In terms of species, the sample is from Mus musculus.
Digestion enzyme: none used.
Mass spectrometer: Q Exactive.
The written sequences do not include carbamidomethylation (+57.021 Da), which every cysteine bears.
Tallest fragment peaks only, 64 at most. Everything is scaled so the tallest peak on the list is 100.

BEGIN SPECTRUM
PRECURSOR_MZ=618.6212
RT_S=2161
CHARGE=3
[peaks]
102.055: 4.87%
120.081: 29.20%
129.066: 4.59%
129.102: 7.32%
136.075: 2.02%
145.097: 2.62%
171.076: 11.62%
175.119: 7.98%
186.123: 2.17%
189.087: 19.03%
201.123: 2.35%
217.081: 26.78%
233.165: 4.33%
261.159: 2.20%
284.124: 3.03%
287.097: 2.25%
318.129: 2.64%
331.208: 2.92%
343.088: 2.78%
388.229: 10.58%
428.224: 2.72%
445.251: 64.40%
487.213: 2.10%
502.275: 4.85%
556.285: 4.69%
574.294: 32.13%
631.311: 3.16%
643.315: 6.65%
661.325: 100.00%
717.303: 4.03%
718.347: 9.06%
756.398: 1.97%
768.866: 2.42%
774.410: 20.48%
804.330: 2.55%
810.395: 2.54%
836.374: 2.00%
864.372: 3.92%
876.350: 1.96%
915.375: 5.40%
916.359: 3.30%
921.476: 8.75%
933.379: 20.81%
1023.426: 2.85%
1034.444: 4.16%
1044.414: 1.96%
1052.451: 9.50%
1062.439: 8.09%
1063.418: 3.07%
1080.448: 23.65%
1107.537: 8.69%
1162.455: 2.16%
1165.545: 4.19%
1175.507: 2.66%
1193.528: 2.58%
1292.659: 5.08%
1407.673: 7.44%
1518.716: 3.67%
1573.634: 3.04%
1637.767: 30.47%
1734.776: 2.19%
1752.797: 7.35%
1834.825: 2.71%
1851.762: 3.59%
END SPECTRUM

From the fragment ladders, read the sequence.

In neutral form, the 3+ precursor at m/z 618.6212 has a mass of 1852.842 Da.

From a start of water plus a proton (19.018), the y ions read from the C-terminal end:
y? 331.208: +312.190 = a gap consistent with R + R
y? 388.229: +57.021 = G
y? 445.251: +57.022 = G
y? 502.275: +57.024 = G
y? 631.311: +129.036 = E
y? 718.347: +87.036 = S
y? 1107.537: +389.190 = an unresolved gap
y? 1292.659: +185.122 = a gap that could be G + K
y? 1407.673: +115.014 = D
y? 1637.767: +230.094 = a gap that could be E + T, or M + V
y? 1752.797: +115.030 = D
The last y ion falls 101.05 short of MH+, which corresponds to T

Take a proton (1.007) as the start and read the b series from the N-terminus:
b2 217.081: +216.074 = a gap that could be D + T, or E + S
b3 318.129: +101.048 = T
b? 876.350: +558.221 = an unresolved gap
b? 1023.426: +147.076 = F

Joining the ladders at b 318.129 and y 1407.673: 129.05 = E
Joining the ladders at b 876.350 and y 1107.537: 129.03 = E
Joining the ladders at b 1023.426 and y 718.347: 113.08 = L/I

These singly charged ions give only part of the sequence: TDTED<gap 185.122>EFLSEGGG<gap 312.190>. Leu and Ile weigh the same, so both are written L.

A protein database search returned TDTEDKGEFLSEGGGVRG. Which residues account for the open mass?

KG weighs 185.116, for the gap of 185.122.
VRG weighs 312.191, for the gap of 312.190.
The whole peptide comes to 1852.844 Da, against 1852.842 measured.

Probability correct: 0.99
Marked peaks: y5 445.251, y16 1637.767, F immonium 120.081, b2 217.081, a2 189.087, y4 388.229, y8 718.347, y11 1107.537, y14 1407.673, y17 1752.797, y13 1292.659, E immonium 102.055, y6 502.275, int. FL-CO 233.165, y15-H2O 1518.716, y7 631.311, y3 331.208, b9 1023.426, y5-NH3 428.224, b3 318.129, y15(2+) 768.866, int. LS 201.123, int. FL 261.159, y17-H2O 1734.776, int. KG 186.123, b8 876.350